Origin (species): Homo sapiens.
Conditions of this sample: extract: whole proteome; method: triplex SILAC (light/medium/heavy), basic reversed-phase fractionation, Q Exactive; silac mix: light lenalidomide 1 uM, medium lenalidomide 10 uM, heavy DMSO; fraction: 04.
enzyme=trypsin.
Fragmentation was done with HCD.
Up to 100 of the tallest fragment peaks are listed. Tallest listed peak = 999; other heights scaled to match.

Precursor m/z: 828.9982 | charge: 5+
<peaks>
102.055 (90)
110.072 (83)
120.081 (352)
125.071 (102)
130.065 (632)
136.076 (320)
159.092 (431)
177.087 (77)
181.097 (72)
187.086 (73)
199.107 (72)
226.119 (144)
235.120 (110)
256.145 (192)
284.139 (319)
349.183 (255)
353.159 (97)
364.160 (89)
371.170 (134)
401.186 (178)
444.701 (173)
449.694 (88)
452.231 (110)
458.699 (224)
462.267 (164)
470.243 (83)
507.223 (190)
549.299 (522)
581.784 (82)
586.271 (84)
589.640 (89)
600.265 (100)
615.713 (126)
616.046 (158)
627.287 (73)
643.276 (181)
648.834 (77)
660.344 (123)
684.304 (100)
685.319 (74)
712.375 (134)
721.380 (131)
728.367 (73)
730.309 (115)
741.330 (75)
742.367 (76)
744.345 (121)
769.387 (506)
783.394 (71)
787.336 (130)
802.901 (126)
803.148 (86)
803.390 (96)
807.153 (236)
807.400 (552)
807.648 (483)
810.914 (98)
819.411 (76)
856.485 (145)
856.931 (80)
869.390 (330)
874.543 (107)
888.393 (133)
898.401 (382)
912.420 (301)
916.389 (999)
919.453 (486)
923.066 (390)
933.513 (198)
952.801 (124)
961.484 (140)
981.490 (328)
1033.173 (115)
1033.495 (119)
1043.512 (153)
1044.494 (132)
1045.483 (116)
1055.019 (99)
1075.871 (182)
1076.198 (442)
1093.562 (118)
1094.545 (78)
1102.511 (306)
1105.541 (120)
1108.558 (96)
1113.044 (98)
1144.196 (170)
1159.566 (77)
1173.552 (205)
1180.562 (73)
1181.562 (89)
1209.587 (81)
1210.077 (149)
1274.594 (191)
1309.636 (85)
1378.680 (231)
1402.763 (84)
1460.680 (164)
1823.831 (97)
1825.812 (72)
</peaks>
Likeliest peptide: GDGRQEWSPWSVPQIGHSTLVPHEWTAGFEGYSLSSR (probable, 90%)
Mods: none; Monoisotopic mass: 4139.9514 Da; Cleavages seen: 16 of 36; Species: Homo sapiens; Precursor neutral mass: 4139.955 Da; Order not fixed by the main ion series: G1-E6, W7-S8, S11-V12, P13-I15, G16-V21, P22-E24, F29-E30, G31-Y32, S35-R37
Annotation:
| m/z | ion |
|---|---|
| 102.06 | imm. E |
| 110.07 | imm. H |
| 120.08 | imm. F |
| 136.08 | imm. Y |
| 159.09 | imm. W |
| 226.12 | internal PQ |
| 235.12 | internal PH |
| 256.15 | internal PW-CO |
| 284.14 | internal PW |
| 349.18 | y3 |
| 353.16 | internal WSP-H2O |
| 364.16 | internal PHE |
| 371.17 | internal WSP |
| 449.69 | b8-H2O^2 |
| 458.70 | b8^2 |
| 462.27 | y4 |
| 470.24 | internal PWSV |
| 507.22 | b9^2 |
| 549.30 | y5 |
| 600.27 | b10^2 |
| 643.28 | b6 |
| 684.30 | b12-H2O^2 |
| 769.39 | y7 |
| 888.39 | a8 |
| 912.42 | y16^2 |
| 916.39 | b8 |
| 919.45 | y25^3 |
| 981.49 | y27^3 |
| 1043.51 | y28^3 |
| 1044.49 | b19-H2O^2 |
| 1045.48 | y9 |
| 1075.87 | y29^3 |
| 1076.20 | y29^3+i |
| 1102.51 | y10 |
| 1159.57 | b21^2 |
| 1173.55 | y11 |
| 1209.59 | y22^2 |
| 1274.59 | y12 |
| 1378.68 | y25^2 |
| 1460.68 | y13 |
| 1823.83 | y16 |